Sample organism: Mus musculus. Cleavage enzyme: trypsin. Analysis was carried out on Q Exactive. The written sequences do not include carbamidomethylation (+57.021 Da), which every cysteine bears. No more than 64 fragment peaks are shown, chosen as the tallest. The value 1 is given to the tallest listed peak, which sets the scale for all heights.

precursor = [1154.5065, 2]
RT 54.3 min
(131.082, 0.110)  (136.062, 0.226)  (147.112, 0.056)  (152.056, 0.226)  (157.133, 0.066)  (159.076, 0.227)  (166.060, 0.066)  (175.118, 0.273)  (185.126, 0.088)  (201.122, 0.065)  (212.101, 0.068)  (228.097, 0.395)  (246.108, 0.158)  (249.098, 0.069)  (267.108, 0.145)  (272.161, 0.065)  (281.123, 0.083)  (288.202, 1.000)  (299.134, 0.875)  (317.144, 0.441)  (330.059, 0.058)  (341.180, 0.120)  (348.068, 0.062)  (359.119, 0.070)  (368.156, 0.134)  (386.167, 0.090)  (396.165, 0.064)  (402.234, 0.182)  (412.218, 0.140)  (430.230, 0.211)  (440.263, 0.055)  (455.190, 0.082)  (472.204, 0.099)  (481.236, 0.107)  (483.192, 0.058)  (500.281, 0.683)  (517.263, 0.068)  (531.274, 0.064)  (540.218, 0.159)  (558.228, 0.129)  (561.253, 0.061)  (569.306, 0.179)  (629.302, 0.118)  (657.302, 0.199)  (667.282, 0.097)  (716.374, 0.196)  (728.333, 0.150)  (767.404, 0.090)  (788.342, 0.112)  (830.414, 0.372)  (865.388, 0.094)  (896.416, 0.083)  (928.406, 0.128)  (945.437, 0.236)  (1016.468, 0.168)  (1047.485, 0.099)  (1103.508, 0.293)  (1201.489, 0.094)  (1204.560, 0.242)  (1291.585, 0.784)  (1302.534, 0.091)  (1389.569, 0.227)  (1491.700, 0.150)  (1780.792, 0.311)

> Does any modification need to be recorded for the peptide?
Yes. To report: phosphorylation on S18.

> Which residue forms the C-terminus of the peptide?
Arginine, R.

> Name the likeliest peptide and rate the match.
1. SASAISSDSISTSADNFS[Phospho]PDLR | almost certain, 99%

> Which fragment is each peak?
175.12: y(1); 288.20: y(2); 500.28: y(4); 667.28: y(5); 1201.49: y(10); 1302.53: y(11); 1389.57: y(12); 159.08: b(2); 246.11: b(3); 317.14: b(4); 430.23: b(5); 517.26: b(6); 569.31: y(5)-H3PO4; 716.37: y(6)-H3PO4; 830.41: y(7)-H3PO4; 945.44: y(8)-H3PO4; 1016.47: y(9)-H3PO4; 1103.51: y(10)-H3PO4; 1204.56: y(11)-H3PO4; 1291.59: y(12)-H3PO4; 1491.70: y(14)-H3PO4; 1780.79: y(17)-H3PO4; 228.10: b(3)-H2O; 299.13: b(4)-H2O; 412.22: b(5)-H2O; 788.34: b(9)-H2O; 131.08: a(2); 402.23: a(5); 157.13: int(AI-CO); 185.13: int(AI); 201.12: int(IS); 272.16: int(SAI)

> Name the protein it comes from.
Phosphatidylinositol-3,5-bisphosphate 3-phosphatase MTMR2 (Mtmr2, Q9Z2D1), residues 41 to 62.